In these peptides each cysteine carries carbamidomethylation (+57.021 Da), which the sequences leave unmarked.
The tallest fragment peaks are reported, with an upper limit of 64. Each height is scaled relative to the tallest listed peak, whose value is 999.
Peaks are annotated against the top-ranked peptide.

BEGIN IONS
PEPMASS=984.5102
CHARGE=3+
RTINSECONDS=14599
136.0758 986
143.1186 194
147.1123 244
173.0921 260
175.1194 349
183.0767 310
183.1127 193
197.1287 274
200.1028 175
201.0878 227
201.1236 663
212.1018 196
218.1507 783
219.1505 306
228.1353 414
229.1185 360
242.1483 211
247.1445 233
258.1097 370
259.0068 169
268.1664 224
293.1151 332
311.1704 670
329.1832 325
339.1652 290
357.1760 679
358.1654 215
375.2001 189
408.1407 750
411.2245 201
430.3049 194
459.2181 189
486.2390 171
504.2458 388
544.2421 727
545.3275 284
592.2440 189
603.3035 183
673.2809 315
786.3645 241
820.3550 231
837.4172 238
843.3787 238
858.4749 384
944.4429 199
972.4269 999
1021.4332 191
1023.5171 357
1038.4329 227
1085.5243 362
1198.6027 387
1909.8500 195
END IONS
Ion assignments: 147.1123: y1+, 218.1507: y2+, 430.3049: y4+, 545.3275: y5+, 1023.5171: y9+, 201.0878: b2+, 258.1097: b3+, 357.1760: b4+, 504.2458: b5+, 603.3035: b6+, 201.1236: y2-NH3+, 183.0767: b2-H2O+, 339.1652: b4-H2O+, 486.2390: b5-H2O+, 173.0921: a2+, 329.1832: a4+, 228.1353: internal-AGV, 375.2001: internal-AGVF, 408.1407: internal-YED, 544.2421: internal-PPSFD, 673.2809: internal-PPSFDE, 136.0758: immonium Y
Plausible peptides:
* EAGVFVPPSFDELGEIIQSVYEDLVAK	strong, 90%
Protein match: ATP-citrate synthase (ACLY, A0ABI8A244) | Residues: 795-821 | Species: Felis catus | Measured neutral mass: 2950.509 Da

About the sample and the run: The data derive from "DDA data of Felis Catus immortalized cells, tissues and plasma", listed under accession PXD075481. Organism: Felis catus. Recorded for this sample: material: brain tissue; health: healthy. Enzymatic digestion was performed using trypsin. Instrument and fragmentation method: Q Exactive HF, HCD.